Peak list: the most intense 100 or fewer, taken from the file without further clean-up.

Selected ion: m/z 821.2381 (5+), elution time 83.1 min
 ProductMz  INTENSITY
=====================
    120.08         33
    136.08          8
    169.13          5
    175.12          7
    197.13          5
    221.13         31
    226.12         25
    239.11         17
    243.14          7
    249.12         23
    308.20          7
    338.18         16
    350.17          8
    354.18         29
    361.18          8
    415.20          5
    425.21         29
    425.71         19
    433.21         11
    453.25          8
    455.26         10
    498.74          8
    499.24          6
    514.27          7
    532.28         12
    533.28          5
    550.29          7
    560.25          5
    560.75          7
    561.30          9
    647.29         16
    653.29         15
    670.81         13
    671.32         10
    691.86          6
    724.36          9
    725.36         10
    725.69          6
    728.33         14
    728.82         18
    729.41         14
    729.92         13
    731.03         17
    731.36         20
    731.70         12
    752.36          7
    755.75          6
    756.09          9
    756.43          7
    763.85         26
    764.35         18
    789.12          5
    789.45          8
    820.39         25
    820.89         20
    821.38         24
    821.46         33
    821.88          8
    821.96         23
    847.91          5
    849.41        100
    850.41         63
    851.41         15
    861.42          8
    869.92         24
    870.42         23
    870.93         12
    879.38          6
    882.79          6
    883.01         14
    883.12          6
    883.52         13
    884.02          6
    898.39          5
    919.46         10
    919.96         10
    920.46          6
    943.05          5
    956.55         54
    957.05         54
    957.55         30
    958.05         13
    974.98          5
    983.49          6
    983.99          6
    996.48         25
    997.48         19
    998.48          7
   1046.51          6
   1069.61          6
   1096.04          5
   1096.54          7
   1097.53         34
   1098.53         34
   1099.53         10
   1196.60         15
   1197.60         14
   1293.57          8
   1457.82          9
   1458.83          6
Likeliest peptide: THVYKPKPLPPAQPPLFPQQVVLADGSSFTHYTTSPR (0.99)
Mods: none; Calculated monoisotopic mass: 4101.1476 Da; Precursor mass error: +1.6 ppm; Bond coverage: 15 of 36; Source protein: Uncharacterized protein (A0A0F7SQ99); Position in protein: 35-71; Organism: Phaffia rhodozyma; Observed mass: 4101.154 Da
Assignments:
- imm F, 120.08
- imm Y, 136.08
- y1, 175.12
- b2, 239.11
- int PLP, 308.20
- b3, 338.18
- int PQQ, 354.18
- int PQQV, 453.25
- int PPLF, 455.26
- y5, 561.30
- y12^2, 670.81
- y12^2+i, 671.32
- y6, 724.36
- y13^2, 728.33
- y13^2+i, 728.82
- b13^2, 729.41
- b13^2+i, 729.92
- y20^3, 731.03
- y20^3+i, 731.36
- y20^3+2i, 731.70
- b20^3, 755.75
- b20^3+i, 756.09
- b20^3+2i, 756.43
- y14^2, 763.85
- y14^2+i, 764.35
- y7, 861.42
- y16^2, 869.92
- y16^2+i, 870.42
- y16^2+2i, 870.93
- b16^2, 883.01
- y17^2, 919.46
- y17^2+i, 919.96
- y17^2+2i, 920.46
- b17^2, 956.55
- b17^2+i, 957.05
- b17^2+2i, 957.55
- b17^2+3i, 958.05
- y18-NH3^2, 974.98
- y18^2, 983.49
- y18^2+i, 983.99
- y20^2, 1096.04
- y20^2+i, 1096.54
- b13, 1457.82
- b13+i, 1458.83
Probable second peptide in the scan: TFTTVEDNQTQVTFPVYEGER, 3+, precursor 821.06. Ions: b2 249.12, b3 350.17, y3 361.18, b5 550.29, y5 653.29, y6 752.36, y7 849.41, y8 996.48, y9 1097.53, y10 1196.60

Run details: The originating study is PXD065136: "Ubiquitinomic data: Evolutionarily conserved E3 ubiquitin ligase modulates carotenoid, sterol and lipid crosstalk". Organism of origin: Phaffia rhodozyma. The sample was digested using trypsin. How were the spectra acquired? On Q Exactive HF-X, using HCD.